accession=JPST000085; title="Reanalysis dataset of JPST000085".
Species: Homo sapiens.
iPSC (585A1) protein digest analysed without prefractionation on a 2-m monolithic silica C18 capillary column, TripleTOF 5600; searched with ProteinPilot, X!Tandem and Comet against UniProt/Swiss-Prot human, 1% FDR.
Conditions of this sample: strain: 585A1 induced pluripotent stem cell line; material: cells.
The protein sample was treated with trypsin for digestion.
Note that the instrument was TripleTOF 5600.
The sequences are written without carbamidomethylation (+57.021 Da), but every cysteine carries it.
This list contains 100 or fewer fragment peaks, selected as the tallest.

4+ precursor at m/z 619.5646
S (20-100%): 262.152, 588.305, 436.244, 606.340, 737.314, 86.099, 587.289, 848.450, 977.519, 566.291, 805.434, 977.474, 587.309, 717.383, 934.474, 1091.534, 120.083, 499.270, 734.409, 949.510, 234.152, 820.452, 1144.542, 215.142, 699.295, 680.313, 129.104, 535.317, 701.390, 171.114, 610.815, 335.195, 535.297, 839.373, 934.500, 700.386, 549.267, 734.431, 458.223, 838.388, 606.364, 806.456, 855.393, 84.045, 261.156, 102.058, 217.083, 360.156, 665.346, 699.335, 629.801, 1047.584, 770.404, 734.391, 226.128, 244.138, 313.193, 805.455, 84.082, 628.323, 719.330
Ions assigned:
mz,ion
84.045,Imm-E-H2O
84.082,Imm-K-NH3
86.099,Imm-L/I
129.104,y1-H2O
171.114,b2
335.195,y3
436.244,y4
499.270,internal PSKW
535.317,y5
606.340,y6
717.383,y7-NH3
734.409,y7
805.434,y8
934.474,y9
1047.584,y10
1144.542,y21-NH3++
Putative peptide: VAPSKWEAVDESELEAQAVTTSK 0.90
Modified residues: none
Calculated mass: 2474.2177 Da
Share of listed intensity explained: 30%
Backbone bonds with an ion: 9 of 22
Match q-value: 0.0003
From protein: U2 snRNP-associated SURP motif-containing protein (U2SURP, O15042)
Neutral mass: 2474.229 Da